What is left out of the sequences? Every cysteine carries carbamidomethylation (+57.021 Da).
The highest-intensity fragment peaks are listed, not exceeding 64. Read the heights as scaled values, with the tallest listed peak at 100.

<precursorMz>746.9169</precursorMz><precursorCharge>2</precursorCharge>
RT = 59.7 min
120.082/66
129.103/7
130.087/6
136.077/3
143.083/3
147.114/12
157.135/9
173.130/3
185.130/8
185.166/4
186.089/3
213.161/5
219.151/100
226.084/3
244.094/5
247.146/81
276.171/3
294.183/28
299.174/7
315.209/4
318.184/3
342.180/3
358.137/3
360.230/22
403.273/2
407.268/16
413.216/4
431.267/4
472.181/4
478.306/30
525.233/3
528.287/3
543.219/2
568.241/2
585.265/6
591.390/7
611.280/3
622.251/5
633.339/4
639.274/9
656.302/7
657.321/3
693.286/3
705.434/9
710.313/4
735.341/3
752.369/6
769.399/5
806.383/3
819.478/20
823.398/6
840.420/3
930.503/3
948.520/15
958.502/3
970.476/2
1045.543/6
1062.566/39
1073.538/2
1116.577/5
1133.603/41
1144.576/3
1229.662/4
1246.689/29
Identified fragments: {"219.15": "a2", "247.15": "b2", "120.08": "imm(F)", "1133.60": "y10", "1062.57": "y9", "478.31": "y4", "1246.69": "y11", "294.18": "y2", "360.23": "b3", "819.48": "y7", "407.27": "y3", "948.52": "y8", "147.11": "y1", "157.14": "internal-LA-CO", "705.43": "y6", "185.13": "internal-LA", "591.39": "y5", "299.17": "internal-LAN", "129.10": "y1-H2O", "1045.54": "y9-NH3", "130.09": "y1-NH3", "244.09": "internal-NE", "213.16": "internal-VL", "1116.58": "y10-NH3", "472.18": "internal-NENN", "185.17": "internal-VL-CO", "1229.66": "y11-NH3", "413.22": "internal-NNIA", "431.27": "b4", "358.14": "internal-NEN", "528.29": "b5-NH3", "930.50": "y8-H2O", "276.17": "y2-H2O", "186.09": "internal-AN", "342.18": "internal-NNI", "226.08": "internal-NE-H2O", "403.27": "a4"}
Matches:
1. FVLANENNIALFK: 99%
Elemental formula: C70H109N17O19
Intensity explained: 85%
Cleavages seen: 11 of 12
Organism: Homo sapiens
Neutral mass: 1491.819 Da

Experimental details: The sample comes from Homo sapiens. Fragmentation was carried out by HCD.